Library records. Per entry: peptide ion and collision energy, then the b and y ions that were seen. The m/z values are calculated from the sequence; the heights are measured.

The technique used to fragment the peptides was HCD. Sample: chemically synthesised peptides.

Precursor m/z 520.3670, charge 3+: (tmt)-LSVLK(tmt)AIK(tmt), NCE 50
430.2863   1000 b2
376.2757   690 y1
529.3547   670 b3
343.2543   640 b1
560.3969   470 y3
642.4388   420 b4
489.3598   320 y2
500.3520   190 b5²⁺
917.6548   60 y4
515.8730   50 y5²⁺
459.3311   40 y4²⁺
608.9233   40 y7²⁺
535.8705   30 b6²⁺
565.4073   20 y6²⁺
999.6967   20 b5
1030.7389   20 y5

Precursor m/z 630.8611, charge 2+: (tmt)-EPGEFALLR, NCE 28
359.2128   1000 b1
902.5094   690 y8
175.1190   380 y1
642.3297   230 b4
619.3926   200 y5
973.5192   200 b7
860.4351   160 b6
1086.6033   130 b8
789.3980   70 b5
451.7584   30 y8²⁺
288.2030   20 y2
513.2870   20 b3
805.4567   20 y7
401.2871   10 y3
456.2656   10 b2
472.3242   10 y4

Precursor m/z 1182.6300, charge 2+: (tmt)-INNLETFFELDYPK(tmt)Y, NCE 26
799.4551   1000 y4
636.3918   620 y3
1092.0930   270 b14²⁺
813.4668   200 b5
914.4821   180 y5
1565.8049   140 b11
343.2543   130 b1
684.4242   120 b4
1061.5829   110 b7
1027.5662   100 y6
1156.6088   70 y7
1208.6512   70 b8
1303.6771   70 y8
1337.6938   60 b9
1450.7456   60 y9
457.2972   50 b2
571.3401   50 b3
539.3391   20 y2
1551.7932   20 y10
1728.8682   20 b12

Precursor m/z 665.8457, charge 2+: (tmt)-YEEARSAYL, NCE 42
651.3187   1000 b3
522.2761   730 b2
680.3726   640 y6
439.7321   580 b5²⁺
393.2336   550 b1
295.1652   480 y2
722.3558   440 b4
809.4152   250 y7
938.4578   180 y8
483.2481   170 b6²⁺
132.1019   140 y1
518.7667   140 b7²⁺
600.2983   130 b8²⁺
453.2344   90 y4
878.4570   10 b5
1036.5261   10 b7

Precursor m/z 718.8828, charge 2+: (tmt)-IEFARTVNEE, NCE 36
645.3562   1000 b9²⁺
1094.5112   810 y9
343.2543   710 b1
472.2969   710 b2
965.4687   570 y8
423.7554   490 b5²⁺
619.3653   480 b3
580.8349   410 b8²⁺
690.4024   410 b4
818.4003   210 y7
474.2792   200 b6²⁺
391.1460   160 y3
523.8134   150 b7²⁺
277.1030   90 y2
148.0604   70 y1
747.3632   70 y6
1046.6196   60 b7
1160.6625   40 b8